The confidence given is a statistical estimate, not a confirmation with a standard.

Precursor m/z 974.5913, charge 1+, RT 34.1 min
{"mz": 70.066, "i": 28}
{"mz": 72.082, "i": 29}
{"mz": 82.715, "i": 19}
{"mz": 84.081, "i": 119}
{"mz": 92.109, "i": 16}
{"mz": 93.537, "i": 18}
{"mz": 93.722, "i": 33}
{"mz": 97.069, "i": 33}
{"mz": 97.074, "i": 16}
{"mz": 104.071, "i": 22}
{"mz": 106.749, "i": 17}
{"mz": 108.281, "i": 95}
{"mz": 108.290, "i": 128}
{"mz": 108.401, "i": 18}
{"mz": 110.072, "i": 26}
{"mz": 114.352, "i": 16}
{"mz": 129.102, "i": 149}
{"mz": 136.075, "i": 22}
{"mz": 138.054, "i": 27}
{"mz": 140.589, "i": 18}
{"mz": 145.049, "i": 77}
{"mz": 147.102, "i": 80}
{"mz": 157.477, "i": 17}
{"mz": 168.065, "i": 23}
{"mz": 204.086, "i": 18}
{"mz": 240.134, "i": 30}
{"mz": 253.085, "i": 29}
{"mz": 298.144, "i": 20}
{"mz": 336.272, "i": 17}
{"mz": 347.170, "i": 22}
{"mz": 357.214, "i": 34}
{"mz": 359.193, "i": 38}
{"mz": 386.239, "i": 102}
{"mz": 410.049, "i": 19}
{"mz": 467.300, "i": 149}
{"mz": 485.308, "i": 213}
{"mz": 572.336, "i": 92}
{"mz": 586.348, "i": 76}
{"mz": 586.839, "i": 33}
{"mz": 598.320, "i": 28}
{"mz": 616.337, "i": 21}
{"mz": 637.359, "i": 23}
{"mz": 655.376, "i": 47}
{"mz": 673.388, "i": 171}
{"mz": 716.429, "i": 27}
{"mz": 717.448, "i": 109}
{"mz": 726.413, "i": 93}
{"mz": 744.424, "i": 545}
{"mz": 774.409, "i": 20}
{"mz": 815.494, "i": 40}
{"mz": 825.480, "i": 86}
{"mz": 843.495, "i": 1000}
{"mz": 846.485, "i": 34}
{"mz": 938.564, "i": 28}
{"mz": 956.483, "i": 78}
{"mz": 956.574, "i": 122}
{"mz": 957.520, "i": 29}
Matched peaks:
mz,ion
72.08,V immonium
84.08,K-NH3 immonium
357.21,int EKV
359.19,int VSTA
386.24,b3+
467.30,b4-H2O+
485.31,b4+
572.34,b5+
655.38,b6-H2O+
673.39,b6+
716.43,a7+
717.45,y7+
726.41,b7-H2O+
744.42,b7+
815.49,a8+
825.48,b8-H2O+
843.50,b8+
846.49,y8+
956.57,precursor-H2O+
Peptide matches:
* KEKVSTAVL 99%
Molecular formula: C43H79N11O14
Cleavages seen: 8 of 8
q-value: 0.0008
Protein match: 26S proteasome non-ATPase regulatory subunit 1 (PSMD1, Q99460)
Taxon: Homo sapiens
Precursor neutral mass: 973.584 Da
Residues whose order the peaks leave open: none

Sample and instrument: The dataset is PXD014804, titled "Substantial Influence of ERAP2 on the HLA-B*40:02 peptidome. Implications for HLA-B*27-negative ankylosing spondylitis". The analysed material came from Homo sapiens. HLA class I peptides immunopurified from 1x10^9 cells with W6/32 antibody, eluted with 1% TFA, 5 kDa filtered; Reprosil C18-Aqua capillary column, 180 min 7-40% acetonitrile gradient, Q Exactive Plus data-dependent MS/MS. Experimental condition: strain: HMy2.C1R transfected with HLA-B*40:02; material: B lymphoblastoid cells; extract: HLA class I-bound peptides (W6/32 immunoaffinity, acid elution). Note that the peptides were measured with no protease digestion. Method used for fragmentation: HCD.